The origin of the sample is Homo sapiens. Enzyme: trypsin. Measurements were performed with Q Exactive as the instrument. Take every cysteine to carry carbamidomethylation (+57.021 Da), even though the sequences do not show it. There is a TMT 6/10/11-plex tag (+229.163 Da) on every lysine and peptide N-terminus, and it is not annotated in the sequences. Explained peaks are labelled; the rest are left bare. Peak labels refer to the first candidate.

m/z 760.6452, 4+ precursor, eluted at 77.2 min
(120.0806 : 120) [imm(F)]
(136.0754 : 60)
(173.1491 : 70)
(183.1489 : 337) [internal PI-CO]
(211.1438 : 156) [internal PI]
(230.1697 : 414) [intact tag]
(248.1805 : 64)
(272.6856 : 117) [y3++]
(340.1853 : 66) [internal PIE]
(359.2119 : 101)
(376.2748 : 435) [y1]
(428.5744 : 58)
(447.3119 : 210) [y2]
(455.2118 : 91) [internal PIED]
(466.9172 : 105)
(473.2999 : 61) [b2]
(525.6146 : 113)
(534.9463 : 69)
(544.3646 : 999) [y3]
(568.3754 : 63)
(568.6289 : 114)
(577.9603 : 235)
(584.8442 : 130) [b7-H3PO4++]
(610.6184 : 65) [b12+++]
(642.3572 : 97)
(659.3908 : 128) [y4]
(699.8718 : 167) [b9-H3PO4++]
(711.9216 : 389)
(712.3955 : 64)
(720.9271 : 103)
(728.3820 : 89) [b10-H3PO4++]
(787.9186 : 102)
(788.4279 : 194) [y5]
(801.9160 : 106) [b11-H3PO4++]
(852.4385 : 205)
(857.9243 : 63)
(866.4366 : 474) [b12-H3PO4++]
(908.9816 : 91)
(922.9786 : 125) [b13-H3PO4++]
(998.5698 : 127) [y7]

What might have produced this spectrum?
{"SRGPKS[Phospho]DDDGFEIVPIEDPAK": 0.85, "S[Phospho]RGPKSDDDGFEIVPIEDPAK": 0.10}
The doubt is over which residue is modified.

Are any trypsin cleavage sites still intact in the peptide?
2 (after R2 and K5).